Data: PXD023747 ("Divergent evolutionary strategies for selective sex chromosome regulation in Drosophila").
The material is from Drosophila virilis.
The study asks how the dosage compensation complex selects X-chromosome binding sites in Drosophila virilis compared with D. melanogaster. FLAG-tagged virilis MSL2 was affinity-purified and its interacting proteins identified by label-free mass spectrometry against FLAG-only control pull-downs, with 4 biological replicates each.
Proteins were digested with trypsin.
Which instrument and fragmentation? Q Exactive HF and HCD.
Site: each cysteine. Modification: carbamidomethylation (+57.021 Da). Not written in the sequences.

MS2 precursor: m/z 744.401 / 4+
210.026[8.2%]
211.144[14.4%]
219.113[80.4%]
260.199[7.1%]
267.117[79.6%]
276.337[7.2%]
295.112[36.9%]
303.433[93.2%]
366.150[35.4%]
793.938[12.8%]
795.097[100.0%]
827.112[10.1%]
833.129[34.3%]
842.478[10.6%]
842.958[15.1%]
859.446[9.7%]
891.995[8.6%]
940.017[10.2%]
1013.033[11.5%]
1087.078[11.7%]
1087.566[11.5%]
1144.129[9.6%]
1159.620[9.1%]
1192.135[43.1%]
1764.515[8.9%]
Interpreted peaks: int. LP (211.144) | y2 (260.199) | a2 (267.117) | b2 (295.112) | b3 (366.150) | y20 3+ (795.097) | y7 (859.446) | y17-NH3 2+ (1013.033) | y18 2+ (1087.078) | y10 (1159.620) | y20 2+ (1192.135)
Putative peptide: YMAILPLMQQQKIEQTAKENNELLK, highly likely, 90%
PTMs: none
Calculated monoisotopic mass: 2973.5668 Da
Matched intensity: 53%
Bond coverage: 7 of 24
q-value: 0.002
Measured neutral mass: 2973.575 Da